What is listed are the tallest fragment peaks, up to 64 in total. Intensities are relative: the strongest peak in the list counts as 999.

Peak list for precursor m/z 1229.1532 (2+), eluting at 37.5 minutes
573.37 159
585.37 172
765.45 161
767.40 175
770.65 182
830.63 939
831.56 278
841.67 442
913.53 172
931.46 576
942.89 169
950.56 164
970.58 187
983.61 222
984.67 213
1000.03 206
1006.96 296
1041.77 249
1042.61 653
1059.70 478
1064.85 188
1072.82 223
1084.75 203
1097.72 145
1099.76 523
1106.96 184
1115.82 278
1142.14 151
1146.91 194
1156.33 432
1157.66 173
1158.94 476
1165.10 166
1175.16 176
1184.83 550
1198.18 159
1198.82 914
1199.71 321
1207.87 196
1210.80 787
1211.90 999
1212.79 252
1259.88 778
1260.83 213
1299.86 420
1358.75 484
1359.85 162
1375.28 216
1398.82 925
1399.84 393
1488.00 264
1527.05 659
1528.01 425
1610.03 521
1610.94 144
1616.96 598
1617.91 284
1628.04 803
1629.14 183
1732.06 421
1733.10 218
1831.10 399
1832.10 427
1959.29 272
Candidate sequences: {"SLLGKKVDEEVTVQTPGGEMLVK": "very likely"}
PTMs: none
Molecular formula: C107H185N27O36S
Calculated mass: 2456.3196 Da
Share of listed intensity explained: 66%
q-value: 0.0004
Source protein: Transcription elongation factor GreA (greA, P80240)
Residues: 130-152
Protein's organism: Bacillus subtilis
Neutral mass: 2456.292 Da
Order not shown by the fragments: S1-L3, G4-K5, P16-L21
What each peak is:
830.63 → y8
831.56 → y8 M+1
841.67 → b8
913.53 → y9-H2O
931.46 → y9
970.58 → b9
1059.70 → y10
1072.82 → y20^2+
1099.76 → b10
1106.96 → b21^2+
1156.33 → b22^2+
1158.94 → y11
1198.82 → b11
1199.71 → b11 M+1
1259.88 → y12
1260.83 → y12 M+1
1299.86 → b12
1358.75 → y13
1359.85 → y13 M+1
1398.82 → b13
1399.84 → b13 M+1
1488.00 → y14
1527.05 → b14
1528.01 → b14 M+1
1610.03 → b15-H2O
1610.94 → b15-H2O M+1
1616.96 → y15
1617.91 → y15 M+1
1628.04 → b15
1629.14 → b15 M+1
1732.06 → y16
1733.10 → y16 M+1
1831.10 → y17
1832.10 → y17 M+1
1959.29 → y18

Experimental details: The sample was sourced from Bacillus subtilis subsp. subtilis str. 168. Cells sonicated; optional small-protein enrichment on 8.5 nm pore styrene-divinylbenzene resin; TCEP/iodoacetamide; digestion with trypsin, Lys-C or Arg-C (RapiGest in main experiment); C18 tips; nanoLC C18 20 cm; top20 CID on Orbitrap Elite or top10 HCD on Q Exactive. Sample conditions: strain: 168 trp+; material: cells (intracellular proteins); extract: Arg-C digest; method: LTQ Orbitrap Elite, CID. Protease used: trypsin. Fragmented by CID. Fragment m/z values are accurate only to about 0.5.